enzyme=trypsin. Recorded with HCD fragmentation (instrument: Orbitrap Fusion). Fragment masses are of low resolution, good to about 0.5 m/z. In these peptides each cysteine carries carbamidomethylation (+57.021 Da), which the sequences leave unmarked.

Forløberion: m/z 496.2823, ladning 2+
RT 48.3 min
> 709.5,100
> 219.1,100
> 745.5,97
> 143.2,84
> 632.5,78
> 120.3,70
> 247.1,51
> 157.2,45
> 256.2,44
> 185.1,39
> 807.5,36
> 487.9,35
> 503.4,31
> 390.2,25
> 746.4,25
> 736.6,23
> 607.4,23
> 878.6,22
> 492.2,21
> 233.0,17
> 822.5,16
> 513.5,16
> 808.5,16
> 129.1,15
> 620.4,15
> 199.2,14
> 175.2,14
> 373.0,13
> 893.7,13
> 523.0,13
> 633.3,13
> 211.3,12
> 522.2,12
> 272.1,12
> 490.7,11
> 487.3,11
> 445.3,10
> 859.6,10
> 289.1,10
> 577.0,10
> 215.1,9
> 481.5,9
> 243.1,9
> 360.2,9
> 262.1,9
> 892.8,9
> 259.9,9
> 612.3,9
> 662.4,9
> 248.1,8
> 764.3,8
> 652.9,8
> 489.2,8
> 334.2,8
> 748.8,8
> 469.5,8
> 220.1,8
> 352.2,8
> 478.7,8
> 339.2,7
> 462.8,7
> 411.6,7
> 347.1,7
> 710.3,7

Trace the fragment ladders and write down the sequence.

Neutral mass 990.550 Da (precursor m/z 496.2823, 2+).

From a start of water plus a proton (19.018), the y ions read from the C-terminal end:
y1 175.2: +156.2 = R
y2 262.1: +86.9 = S
y3 390.2: +128.1 = K/Q
y4 503.4: +113.2 = L/I
y5 632.5: +129.1 = E
y6 745.5: +113.0 = L/I
Last y ion to whole peptide (MH+): 246.1 = perhaps D + M, or F + V, or M(+15.99) + V (order unknown)

The b ladder begins at 1.007 (a proton) and is read from the N-terminus:
b2 247.1: +246.1 = perhaps D + M, or F + V, or M(+15.99) + V (order unknown)
b3 360.2: +113.1 = L/I

Combined: <246.1>LEL(K/Q)SR. These steps give only the mass of each gap. Leu and Ile weigh the same, so both are written L.

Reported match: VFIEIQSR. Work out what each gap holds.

- VF: calculated 246.137, observed 246.1
The whole peptide comes to 990.550 Da, against 990.550 measured.

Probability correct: 0.99
Assignments: y1+ 175.2 | y2+ 262.1 | y3+ 390.2 | y4+ 503.4 | y5+ 632.5 | y6+ 745.5 | b2+ 247.1 | b3+ 360.2 | y1-H2O+ 157.2 | a2+ 219.1 | precursor-H2O++ 487.3 | imm. F 120.3 | y5+ iso1 633.3 | y6+ iso1 746.4